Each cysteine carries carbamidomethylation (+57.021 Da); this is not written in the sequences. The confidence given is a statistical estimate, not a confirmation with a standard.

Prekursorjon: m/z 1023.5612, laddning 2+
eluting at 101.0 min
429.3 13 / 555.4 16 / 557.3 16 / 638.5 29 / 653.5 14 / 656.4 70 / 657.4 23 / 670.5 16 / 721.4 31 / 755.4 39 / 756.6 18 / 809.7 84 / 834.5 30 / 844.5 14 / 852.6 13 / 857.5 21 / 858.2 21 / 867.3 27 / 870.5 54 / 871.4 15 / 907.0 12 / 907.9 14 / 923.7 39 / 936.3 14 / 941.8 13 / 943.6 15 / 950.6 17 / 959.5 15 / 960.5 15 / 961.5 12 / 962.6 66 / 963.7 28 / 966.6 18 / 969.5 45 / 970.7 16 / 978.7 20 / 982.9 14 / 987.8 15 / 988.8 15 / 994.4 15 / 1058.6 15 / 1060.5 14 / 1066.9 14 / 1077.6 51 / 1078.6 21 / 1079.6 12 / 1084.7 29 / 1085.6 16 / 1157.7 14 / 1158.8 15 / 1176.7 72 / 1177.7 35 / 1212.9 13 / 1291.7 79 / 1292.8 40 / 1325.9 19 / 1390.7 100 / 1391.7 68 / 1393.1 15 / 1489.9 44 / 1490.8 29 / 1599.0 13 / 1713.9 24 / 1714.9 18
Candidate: SILDKVVDVDKLCLDVSK
Assignment confidence: 99%
PTMs: only the fixed ones; Formula: C89H156N22O30S; Precursor error: +0.0 ppm; Share of listed intensity explained: 77%; Neutral mass: 2045.108 Da; Order not fixed by the main ion series: S1-I2, C13-L14
Matched peaks:
mz,ion
429.3,b4
557.3,b5
656.4,b6
657.4,b6 M+1
721.4,y6
755.4,b7
756.6,b7 M+1
809.7,y14 2+
834.5,y7
852.6,b8-H2O
857.5,b15 2+
867.3,y15 2+
870.5,b8
871.4,b8 M+1
907.0,b16 2+
923.7,y16 2+
950.6,b17 2+
962.6,y8
963.7,y8 M+1
969.5,b9
970.7,b9 M+1
1060.5,y9-NH3
1077.6,y9
1078.6,y9 M+1
1084.7,b10
1085.6,b10 M+1
1176.7,y10
1177.7,y10 M+1
1212.9,b11
1291.7,y11
1292.8,y11 M+1
1325.9,b12
1390.7,y12
1391.7,y12 M+1
1489.9,y13
1490.8,y13 M+1
1599.0,b14
1713.9,b15

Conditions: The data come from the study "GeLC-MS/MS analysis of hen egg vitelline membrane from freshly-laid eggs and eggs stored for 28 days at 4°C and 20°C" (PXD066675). The sample was sourced from Gallus gallus. The study asks how the proteome of the hen egg vitelline membrane changes during 28 days of egg storage at 4 °C and at 20 °C. Membranes from freshly laid eggs and from stored eggs were pooled (six pools of four eggs per condition) and analysed by label-free GeLC-MS/MS in technical triplicate. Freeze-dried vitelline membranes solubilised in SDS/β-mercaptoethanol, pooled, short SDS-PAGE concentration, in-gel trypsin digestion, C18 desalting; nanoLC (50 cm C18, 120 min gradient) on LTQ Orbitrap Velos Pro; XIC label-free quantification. Conditions of this sample: strain: Lohmann Tradition laying hens; material: egg vitelline membrane; time: 0 days (freshly laid); treatment: none (freshly laid). Enzyme used for proteolysis: trypsin. The mass spectrometer was LTQ Orbitrap Velos. Low-resolution MS/MS; allow 0.5 m/z on fragment masses.